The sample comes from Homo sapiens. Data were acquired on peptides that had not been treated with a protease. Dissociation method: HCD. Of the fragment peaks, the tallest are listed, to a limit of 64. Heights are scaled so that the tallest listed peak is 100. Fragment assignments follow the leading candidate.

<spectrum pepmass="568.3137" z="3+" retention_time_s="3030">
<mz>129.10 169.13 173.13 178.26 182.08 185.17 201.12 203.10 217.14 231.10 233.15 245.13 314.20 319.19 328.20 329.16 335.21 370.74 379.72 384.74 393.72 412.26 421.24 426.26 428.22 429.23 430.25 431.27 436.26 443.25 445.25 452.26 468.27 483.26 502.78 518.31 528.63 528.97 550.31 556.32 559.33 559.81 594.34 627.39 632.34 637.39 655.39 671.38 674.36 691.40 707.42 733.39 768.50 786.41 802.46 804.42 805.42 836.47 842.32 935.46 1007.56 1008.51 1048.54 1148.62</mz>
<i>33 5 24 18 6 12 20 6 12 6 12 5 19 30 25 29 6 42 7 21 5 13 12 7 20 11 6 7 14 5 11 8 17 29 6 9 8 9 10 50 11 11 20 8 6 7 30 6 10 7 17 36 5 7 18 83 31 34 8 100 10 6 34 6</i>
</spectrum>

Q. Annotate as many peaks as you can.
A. internal-IM-CO 217.14, y2-H2O 231.10, internal-IM 245.13, b6-H2O(2+) 319.19, b6(2+) 328.20, b3 329.16, b7(2+) 384.74, b4 428.22, b5 556.32, a6 627.39, y5 632.34, b6-H2O 637.39, b6 655.39, b12(2+) 671.38, y6 733.39, y7-H2O 786.41, y7 804.42, y8 935.46, y9 1048.54

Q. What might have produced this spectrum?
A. RGDVKVIMATNRIET (99%)